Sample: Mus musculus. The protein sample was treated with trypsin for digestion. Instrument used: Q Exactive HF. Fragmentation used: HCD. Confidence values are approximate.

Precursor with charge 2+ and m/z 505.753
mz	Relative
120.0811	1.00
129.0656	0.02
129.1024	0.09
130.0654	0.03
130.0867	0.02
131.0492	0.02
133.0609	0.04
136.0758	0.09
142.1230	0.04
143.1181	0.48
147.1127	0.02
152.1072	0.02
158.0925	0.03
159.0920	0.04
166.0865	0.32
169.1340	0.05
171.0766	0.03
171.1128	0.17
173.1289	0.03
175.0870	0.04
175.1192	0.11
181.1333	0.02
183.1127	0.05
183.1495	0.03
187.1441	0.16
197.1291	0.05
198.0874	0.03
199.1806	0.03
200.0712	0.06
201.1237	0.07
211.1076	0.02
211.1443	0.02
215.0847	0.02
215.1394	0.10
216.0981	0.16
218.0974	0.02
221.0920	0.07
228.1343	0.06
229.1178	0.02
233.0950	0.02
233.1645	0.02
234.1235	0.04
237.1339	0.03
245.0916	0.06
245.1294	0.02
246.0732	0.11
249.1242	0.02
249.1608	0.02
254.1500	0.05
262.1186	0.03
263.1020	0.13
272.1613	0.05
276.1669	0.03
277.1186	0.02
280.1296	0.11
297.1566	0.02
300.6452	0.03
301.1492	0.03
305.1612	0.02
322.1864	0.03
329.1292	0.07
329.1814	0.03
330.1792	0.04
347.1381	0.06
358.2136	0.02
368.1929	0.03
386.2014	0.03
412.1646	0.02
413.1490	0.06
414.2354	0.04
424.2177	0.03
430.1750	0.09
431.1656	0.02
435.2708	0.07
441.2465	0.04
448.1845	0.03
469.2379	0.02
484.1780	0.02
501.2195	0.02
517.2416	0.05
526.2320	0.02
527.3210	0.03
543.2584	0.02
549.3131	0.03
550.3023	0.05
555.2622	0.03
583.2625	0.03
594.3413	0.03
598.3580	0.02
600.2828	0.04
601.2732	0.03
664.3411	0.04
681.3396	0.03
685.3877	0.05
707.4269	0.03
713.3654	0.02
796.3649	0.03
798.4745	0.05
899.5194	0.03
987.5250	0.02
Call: AVTNMTLNF
P(correct): 99%
Molecular formula: C44H71N11O14S
Matched intensity: 58%
Bonds covered: 6 of 8
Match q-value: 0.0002
Precursor neutral mass: 1009.491 Da
Stretches of unproven order: A1-V2, T6-L7
Fragment ions:
* 120.08 = Imm-F
* 143.12 = a2
* 166.09 = y1
* 171.11 = b2
* 216.10 = TN internal
* 187.14 = TL-28 internal
* 263.10 = y2-17
* 280.13 = y2
* 215.14 = TL internal
* 201.12 = VT internal
* 329.13 = TNM-18 internal
* 228.13 = LN internal
* 347.14 = TNM internal
* 197.13 = TL-18 internal
* 272.16 = b3
* 517.24 = b5
* 254.15 = b3-18
* 183.11 = VT-18 internal
* 600.28 = b6-18
* 386.20 = b4
* 368.19 = b4-18
* 448.18 = TNMT internal
* 601.27 = b6-17
* 329.18 = TLN internal
* 262.12 = y2-18
* 173.13 = VT-28 internal
* 198.09 = TN-18 internal
* 233.10 = MT internal
* 713.37 = b7-18
* 215.08 = MT-18 internal